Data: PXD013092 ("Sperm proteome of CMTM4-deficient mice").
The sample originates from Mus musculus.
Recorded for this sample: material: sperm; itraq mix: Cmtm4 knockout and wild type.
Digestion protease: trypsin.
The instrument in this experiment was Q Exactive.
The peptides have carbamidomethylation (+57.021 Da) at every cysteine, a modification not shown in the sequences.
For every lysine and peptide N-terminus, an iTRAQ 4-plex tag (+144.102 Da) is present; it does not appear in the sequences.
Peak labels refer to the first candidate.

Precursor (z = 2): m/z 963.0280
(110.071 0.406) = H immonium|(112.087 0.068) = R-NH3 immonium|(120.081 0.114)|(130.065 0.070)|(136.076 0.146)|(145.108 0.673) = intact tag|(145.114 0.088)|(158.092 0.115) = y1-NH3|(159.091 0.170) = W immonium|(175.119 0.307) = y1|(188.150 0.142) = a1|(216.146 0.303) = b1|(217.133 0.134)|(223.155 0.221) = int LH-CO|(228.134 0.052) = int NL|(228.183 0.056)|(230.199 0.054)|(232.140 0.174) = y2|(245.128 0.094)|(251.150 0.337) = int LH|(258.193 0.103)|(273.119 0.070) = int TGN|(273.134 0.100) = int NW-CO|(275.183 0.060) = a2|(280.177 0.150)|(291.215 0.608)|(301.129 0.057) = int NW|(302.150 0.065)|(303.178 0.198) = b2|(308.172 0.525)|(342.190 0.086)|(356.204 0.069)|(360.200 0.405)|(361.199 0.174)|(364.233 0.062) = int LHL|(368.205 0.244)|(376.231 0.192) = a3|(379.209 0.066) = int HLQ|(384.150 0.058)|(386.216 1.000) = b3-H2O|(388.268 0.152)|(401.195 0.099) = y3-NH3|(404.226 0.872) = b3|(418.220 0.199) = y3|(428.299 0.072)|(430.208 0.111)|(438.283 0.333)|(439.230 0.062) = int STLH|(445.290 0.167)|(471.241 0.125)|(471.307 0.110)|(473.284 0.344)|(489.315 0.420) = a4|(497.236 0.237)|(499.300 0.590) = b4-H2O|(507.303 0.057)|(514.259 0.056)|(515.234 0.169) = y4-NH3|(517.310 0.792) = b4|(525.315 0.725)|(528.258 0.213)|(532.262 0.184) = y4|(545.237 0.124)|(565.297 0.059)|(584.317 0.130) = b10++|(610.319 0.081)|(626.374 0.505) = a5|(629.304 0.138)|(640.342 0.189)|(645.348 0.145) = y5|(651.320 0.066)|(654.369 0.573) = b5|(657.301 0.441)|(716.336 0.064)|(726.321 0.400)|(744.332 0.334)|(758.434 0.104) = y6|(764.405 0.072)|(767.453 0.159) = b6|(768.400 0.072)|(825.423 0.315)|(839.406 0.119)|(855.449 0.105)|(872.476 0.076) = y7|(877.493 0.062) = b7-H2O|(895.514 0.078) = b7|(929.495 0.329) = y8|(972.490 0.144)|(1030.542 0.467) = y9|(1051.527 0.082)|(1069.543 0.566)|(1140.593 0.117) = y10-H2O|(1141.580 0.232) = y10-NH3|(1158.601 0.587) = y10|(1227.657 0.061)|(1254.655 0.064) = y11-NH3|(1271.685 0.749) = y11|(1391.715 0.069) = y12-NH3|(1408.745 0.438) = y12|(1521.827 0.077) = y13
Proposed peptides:
1. ASTLHLQTGNLLNWGR	0.99
Modifications: only the fixed ones
Molecular formula: C82[13C]3H137N26[15N]O24
Theoretical neutral mass: 1924.0401 Da
Precursor mass error: +0.7 ppm
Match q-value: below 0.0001
Organism: Mus musculus
Precursor neutral mass: 1924.041 Da